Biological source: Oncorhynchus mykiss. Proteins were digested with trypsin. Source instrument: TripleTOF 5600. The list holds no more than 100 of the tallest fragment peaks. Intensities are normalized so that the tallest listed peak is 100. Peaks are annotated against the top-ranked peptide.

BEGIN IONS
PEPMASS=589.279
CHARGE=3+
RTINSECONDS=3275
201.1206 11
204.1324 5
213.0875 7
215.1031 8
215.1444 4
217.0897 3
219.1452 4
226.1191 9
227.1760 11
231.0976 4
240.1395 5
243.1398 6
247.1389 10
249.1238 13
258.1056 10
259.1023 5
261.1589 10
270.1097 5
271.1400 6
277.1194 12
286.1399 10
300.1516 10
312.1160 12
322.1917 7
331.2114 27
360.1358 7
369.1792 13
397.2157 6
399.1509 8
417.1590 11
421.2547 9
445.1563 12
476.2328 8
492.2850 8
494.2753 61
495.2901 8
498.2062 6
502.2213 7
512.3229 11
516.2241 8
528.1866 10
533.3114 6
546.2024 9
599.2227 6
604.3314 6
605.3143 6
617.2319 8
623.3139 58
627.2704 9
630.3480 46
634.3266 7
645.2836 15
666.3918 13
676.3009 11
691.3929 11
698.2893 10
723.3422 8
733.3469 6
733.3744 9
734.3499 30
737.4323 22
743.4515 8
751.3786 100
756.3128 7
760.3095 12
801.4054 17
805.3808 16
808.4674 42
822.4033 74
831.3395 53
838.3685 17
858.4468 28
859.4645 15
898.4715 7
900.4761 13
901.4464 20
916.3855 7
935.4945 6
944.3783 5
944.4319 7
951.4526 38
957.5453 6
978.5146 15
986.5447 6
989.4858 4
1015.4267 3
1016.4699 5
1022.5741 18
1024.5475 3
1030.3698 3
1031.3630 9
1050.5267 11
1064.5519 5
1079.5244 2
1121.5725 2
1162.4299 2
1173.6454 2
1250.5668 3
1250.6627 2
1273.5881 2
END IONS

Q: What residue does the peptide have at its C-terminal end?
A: Arginine (R).

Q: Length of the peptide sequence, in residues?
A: Residue count: 16.

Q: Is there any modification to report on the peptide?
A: The answer is no.

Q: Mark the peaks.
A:
m/z 751.3786: y6
m/z 822.4033: y7
m/z 494.2753: y4
m/z 623.3139: y5
m/z 831.3395: b8
m/z 734.3499: y6-NH3
m/z 331.2114: y3
m/z 805.3808: y7-NH3
m/z 645.2836: b6
m/z 369.1792: b4-H2O
m/z 445.1563: int. EEAD
m/z 1050.5267: y9
m/z 698.2893: b7-H2O
m/z 286.1399: b3
m/z 627.2704: b6-H2O
m/z 733.3744: y6-H2O
m/z 516.2241: b5
m/z 215.1031: b2
m/z 213.0875: int. TE-H2O
m/z 944.4319: b9
m/z 935.4945: y8
m/z 605.3143: y5-H2O
m/z 231.0976: int. TE
m/z 1121.5725: y10

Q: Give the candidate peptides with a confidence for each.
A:
- VDATEEADLAQEYGVR [99%]

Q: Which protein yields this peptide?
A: Protein disulfide-isomerase (LOC110493653, A0A8K9WW86), residues 95 to 110; number of other genes with the same peptide: 11.

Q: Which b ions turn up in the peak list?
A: b2, b3, b5, b6, b8 and b9.

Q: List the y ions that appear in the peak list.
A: y3, y4, y5, y6, y7, y8, y9 and y10.